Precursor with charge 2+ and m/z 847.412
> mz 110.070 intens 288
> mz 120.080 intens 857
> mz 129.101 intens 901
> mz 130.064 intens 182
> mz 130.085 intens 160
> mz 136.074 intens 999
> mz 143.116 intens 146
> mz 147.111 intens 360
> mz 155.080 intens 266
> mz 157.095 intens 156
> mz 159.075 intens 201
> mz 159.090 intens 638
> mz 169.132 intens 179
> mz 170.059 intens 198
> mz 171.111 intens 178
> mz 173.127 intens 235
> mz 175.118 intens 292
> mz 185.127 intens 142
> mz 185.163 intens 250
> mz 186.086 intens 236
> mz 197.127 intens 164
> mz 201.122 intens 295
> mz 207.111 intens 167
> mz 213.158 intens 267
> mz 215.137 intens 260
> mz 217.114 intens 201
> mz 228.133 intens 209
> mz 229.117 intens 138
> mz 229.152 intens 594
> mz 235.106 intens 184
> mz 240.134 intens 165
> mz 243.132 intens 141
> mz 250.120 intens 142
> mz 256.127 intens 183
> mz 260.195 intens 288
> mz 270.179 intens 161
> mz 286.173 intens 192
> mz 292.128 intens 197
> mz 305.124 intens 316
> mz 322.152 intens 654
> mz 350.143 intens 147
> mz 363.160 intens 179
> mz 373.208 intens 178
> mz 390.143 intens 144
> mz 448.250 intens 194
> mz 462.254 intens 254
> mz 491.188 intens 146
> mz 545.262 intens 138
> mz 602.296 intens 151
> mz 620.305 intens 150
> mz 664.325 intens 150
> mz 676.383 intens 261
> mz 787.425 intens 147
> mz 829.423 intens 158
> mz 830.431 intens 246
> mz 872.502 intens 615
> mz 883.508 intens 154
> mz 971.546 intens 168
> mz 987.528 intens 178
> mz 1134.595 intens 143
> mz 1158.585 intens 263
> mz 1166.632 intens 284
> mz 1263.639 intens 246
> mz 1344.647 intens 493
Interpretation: WYGEGNDPISLSDIK
Confidence: about even, 50%
Lower-ranked matches: WYGEGNDPVTLSDIK [about even, 40%]
More than one sequence is compatible with the scan.
Fragment assignments for the first candidate: y1 +K 147.111 | y2 +I 260.195 | y4 +SD 462.254 | y8 872.502 | y9 +D 987.528 | y11 +GN 1158.585 | y13 +GE 1344.647 | b2 +WY 350.143 | y1-H2O 129.101 | y1-NH3 130.085 | y13-NH3²⁺ 664.325 | a2 322.152 | Imm-Y 136.074 | Imm-W 159.090

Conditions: Recorded for this sample: organism: human gut metagenome; material: feces (ex vivo cultured gut microbiota). Digestion: trypsin. Note that the data were acquired on Orbitrap Exploris 480 with HCD fragmentation.